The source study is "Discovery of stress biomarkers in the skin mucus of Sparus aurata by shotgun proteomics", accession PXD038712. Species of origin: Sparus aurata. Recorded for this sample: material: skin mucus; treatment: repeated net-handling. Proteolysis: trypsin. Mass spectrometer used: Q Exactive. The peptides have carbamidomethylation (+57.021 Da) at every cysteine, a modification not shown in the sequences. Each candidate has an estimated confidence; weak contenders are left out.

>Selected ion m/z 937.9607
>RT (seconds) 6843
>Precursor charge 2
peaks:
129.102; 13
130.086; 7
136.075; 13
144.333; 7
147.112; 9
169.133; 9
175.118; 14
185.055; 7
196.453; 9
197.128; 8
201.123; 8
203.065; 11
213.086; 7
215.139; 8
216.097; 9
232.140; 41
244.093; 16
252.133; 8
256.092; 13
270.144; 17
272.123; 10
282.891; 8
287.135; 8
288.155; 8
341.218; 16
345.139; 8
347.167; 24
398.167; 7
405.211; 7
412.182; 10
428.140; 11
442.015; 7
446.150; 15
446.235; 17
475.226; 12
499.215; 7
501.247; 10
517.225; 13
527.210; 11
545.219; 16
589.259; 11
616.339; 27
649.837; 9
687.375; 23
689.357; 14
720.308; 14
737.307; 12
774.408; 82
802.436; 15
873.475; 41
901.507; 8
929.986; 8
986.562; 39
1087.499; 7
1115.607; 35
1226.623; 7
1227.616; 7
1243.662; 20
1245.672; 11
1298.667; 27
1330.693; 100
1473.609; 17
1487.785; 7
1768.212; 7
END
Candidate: DSADGVSQELVSAGLVDGR [confident]
Mods: none
Monoisotopic mass: 1873.9017 Da
Cleavages seen: 14 of 18
Protein match: non-specific serine/threonine protein kinase (oxsr1, A0A671YA20)
Residues: 467-485
Organism: Sparus aurata
Ions assigned: 1330.69 -> y13; 774.41 -> y8; 232.14 -> y2; 873.48 -> y9; 986.56 -> y10; 1115.61 -> y11; 616.34 -> y6; 347.17 -> y3; 687.38 -> y7; 1243.66 -> y12; 446.24 -> y4; 341.22 -> int. AGLV; 244.09 -> int. ADG; 545.22 -> b6; 446.15 -> b5; 175.12 -> y1; 517.23 -> a6; 256.09 -> b3-H2O; 203.07 -> b2; 428.14 -> b5-H2O; 527.21 -> b6-H2O; 272.12 -> int. DGV; 216.10 -> int. SQ; 345.14 -> int. SQE; 185.06 -> b2-H2O